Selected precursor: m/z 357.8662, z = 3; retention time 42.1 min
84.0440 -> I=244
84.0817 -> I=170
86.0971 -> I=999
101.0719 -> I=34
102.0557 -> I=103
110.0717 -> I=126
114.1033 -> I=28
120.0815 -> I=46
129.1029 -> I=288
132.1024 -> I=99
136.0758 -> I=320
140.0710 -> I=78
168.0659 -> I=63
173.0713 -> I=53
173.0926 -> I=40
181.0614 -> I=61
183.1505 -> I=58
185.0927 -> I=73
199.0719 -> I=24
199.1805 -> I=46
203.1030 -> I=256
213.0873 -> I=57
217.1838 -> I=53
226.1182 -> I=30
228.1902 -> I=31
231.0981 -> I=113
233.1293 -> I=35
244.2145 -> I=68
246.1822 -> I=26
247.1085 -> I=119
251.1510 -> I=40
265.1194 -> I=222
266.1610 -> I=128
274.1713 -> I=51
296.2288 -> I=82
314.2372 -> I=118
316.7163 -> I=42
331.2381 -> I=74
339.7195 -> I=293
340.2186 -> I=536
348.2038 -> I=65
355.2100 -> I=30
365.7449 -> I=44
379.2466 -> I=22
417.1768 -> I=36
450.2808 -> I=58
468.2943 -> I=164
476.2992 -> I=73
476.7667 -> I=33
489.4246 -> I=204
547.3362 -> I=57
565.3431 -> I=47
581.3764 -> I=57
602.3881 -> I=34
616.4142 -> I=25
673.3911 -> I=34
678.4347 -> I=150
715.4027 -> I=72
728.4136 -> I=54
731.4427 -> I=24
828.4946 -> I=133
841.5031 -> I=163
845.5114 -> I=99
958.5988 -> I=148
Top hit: TEYPLHKAI
Estimated confidence: confident, 99%
Modified residues: none
Elemental formula: C50H78N12O14
Error: +0.7 ppm
Organism: Homo sapiens
Order not shown by the fragments: T1-E2, K7-A8
Labelled peaks: immonium E-H2O at 84.0440, immonium K-NH3 at 84.0817, immonium L/I at 86.0971, immonium E at 102.0557, immonium H at 110.0717, y1 at 132.1024, immonium Y at 136.0758, a2 at 203.1030, b2-H2O at 213.0873, b2 at 231.0981, int. LH at 251.1510, int. HK at 266.1610, y3 at 331.2381, y6²⁺ at 339.7195, int. PLH at 348.2038, int. LHK at 379.2466, y4-H2O at 450.2808, y4 at 468.2943, int. PLHK at 476.2992, y8-H2O²⁺ at 476.7667, int. PLHKA at 547.3362, y5 at 581.3764, y6 at 678.4347, y7 at 841.5031

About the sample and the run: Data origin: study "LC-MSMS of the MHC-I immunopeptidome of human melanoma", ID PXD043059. The biological material was derived from Homo sapiens. Protease treatment was omitted before the peptides were measured. Instrument for these spectra: orbitrap.